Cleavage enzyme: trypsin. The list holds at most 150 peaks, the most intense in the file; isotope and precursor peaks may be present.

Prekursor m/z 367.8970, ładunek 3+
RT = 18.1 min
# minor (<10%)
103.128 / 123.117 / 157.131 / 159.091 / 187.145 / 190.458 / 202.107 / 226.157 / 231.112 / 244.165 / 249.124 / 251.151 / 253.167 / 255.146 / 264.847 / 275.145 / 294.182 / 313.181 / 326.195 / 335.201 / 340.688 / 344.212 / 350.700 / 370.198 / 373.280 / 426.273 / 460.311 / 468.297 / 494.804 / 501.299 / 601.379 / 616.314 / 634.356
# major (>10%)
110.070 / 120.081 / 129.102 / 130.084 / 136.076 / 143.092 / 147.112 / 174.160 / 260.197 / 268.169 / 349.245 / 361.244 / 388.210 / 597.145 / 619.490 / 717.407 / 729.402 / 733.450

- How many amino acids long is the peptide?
  9 residues long.

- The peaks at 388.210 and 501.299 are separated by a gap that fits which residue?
  Gap 113.089: leucine or isoleucine (L/I), residue mass 113.084.

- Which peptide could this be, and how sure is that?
    LHHIVELLK (confidence 99%)

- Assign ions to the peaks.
  129.10: y1-H2O+, 147.11: y1+, 388.21: b3+, 110.07: immonium H, 130.08: y1-NH3+, 260.20: y2+, 729.40: b6+, 501.30: b4+, 251.15: b2+, 373.28: y3+, 494.80: y8++, 370.20: b3-H2O+, 426.27: y7++, 187.15: y3++

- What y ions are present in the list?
  y1, y2, y3, y7 and y8.

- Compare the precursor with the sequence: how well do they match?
  Using the theoretical m/z of 367.8975, one obtains an error of -1.3 ppm.

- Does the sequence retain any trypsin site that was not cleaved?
  Zero missed sites.